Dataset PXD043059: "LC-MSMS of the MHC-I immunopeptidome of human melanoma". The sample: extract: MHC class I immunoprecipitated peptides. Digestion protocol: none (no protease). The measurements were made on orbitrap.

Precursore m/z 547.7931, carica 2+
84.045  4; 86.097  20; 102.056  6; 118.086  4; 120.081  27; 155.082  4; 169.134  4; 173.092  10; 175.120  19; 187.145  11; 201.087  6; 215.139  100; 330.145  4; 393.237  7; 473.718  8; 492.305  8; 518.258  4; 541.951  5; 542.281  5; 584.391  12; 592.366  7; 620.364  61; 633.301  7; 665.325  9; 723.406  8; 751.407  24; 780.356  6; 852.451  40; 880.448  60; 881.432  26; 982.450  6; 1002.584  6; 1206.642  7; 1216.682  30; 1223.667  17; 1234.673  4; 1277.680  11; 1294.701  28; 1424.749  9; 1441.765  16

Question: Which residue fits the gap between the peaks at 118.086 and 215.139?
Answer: The peaks are 97.053 apart, matching proline (P) with residue mass 97.053.

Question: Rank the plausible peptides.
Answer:
- RVHVQMEPV (near certain, 99%)

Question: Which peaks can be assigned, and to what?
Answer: 118.086 [y1], 215.139 [y2], 393.237 [b3], 492.305 [b4], 620.364 [b5], 751.407 [b6], 880.448 [b7], 592.366 [a5], 723.406 [a6], 852.451 [a7], 84.045 [imm(E-H2O)], 102.056 [imm(E)]
Further peaks fit a co-eluting peptide: LTTDFGNAEK, charge 2, m/z 548.27; its peaks: 518.258 [y5], 665.325 [y6], 780.356 [y7], 982.450 [y9]